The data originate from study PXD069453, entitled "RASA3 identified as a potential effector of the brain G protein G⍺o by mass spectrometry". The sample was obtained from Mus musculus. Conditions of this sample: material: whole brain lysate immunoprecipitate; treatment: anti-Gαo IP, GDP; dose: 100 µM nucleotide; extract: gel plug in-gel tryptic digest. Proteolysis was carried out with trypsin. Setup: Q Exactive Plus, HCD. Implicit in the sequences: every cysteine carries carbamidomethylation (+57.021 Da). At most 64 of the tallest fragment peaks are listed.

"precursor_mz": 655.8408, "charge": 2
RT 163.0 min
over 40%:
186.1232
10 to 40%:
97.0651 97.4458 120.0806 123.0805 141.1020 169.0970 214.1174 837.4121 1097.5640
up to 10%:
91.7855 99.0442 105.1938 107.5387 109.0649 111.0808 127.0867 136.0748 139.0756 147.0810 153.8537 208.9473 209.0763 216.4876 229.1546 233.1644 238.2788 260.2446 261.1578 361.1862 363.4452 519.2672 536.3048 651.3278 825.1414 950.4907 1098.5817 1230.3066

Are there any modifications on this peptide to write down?
No reportable modification.

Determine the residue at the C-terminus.
It is lysine (K).

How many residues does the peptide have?
The peptide is 10 residues long.

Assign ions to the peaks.
imm. F (120.0806), a2 (186.1232), b2 (214.1174), FI-CO internal (233.1644), FI internal (261.1578), b3 (361.1862), y4 (536.3048), y5 (651.3278), y6 (837.4121), y7 (950.4907), y8 (1097.5640)

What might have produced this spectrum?
NVFIWDFLEK - 99%